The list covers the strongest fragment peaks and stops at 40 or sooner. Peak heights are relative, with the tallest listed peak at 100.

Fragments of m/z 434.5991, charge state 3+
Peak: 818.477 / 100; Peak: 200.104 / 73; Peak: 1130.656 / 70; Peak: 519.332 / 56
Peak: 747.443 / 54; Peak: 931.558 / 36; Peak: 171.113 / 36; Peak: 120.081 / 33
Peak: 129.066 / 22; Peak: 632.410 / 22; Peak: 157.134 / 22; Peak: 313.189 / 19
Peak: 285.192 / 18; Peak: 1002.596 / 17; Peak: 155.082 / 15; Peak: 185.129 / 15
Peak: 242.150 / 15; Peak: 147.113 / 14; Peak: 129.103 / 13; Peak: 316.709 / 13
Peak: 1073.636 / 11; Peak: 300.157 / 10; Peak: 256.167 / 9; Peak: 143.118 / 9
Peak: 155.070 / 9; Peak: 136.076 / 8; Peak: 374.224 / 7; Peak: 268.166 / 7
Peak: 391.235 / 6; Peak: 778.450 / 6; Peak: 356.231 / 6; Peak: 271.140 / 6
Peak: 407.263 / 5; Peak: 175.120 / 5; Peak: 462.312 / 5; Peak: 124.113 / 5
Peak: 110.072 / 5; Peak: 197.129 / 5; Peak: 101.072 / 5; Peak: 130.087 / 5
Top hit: IEKALDIKFPK - 98%
Molecular formula: C62H104N14O16; Explained intensity: 34%; Backbone bonds with an ion: 6 of 10; Organism: Bacillus subtilis
Fragment annotation:
Peak: 818.477 / 100 "n/a"; Peak: 200.104 / 73 "n/a"; Peak: 1130.656 / 70 "n/a"; Peak: 519.332 / 56 "y4"
Peak: 747.443 / 54 "y6"; Peak: 931.558 / 36 "y8"; Peak: 171.113 / 36 "n/a"; Peak: 120.081 / 33 "Imm-F"
Peak: 129.066 / 22 "n/a"; Peak: 632.410 / 22 "y5"; Peak: 157.134 / 22 "n/a"; Peak: 313.189 / 19 "n/a"
Peak: 285.192 / 18 "n/a"; Peak: 1002.596 / 17 "n/a"; Peak: 155.082 / 15 "n/a"; Peak: 185.129 / 15 "n/a"
Peak: 242.150 / 15 "n/a"; Peak: 147.113 / 14 "y1"; Peak: 129.103 / 13 "y1-H2O"; Peak: 316.709 / 13 "y5^2"
Peak: 1073.636 / 11 "n/a"; Peak: 300.157 / 10 "internal-ALD"; Peak: 256.167 / 9 "n/a"; Peak: 143.118 / 9 "n/a"
Peak: 155.070 / 9 "n/a"; Peak: 136.076 / 8 "n/a"; Peak: 374.224 / 7 "y6^2"; Peak: 268.166 / 7 "n/a"
Peak: 391.235 / 6 "y3"; Peak: 778.450 / 6 "n/a"; Peak: 356.231 / 6 "n/a"; Peak: 271.140 / 6 "n/a"
Peak: 407.263 / 5 "n/a"; Peak: 175.120 / 5 "n/a"; Peak: 462.312 / 5 "n/a"; Peak: 124.113 / 5 "n/a"
Peak: 110.072 / 5 "n/a"; Peak: 197.129 / 5 "n/a"; Peak: 101.072 / 5 "n/a"; Peak: 130.087 / 5 "y1-NH3"

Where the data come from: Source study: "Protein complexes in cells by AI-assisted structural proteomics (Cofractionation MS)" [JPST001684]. Species of origin: Bacillus subtilis subsp. subtilis str. 168. Sample conditions: strain: 168. For digestion, trypsin was used. The mass spectrometer used for acquisition was Q Exactive.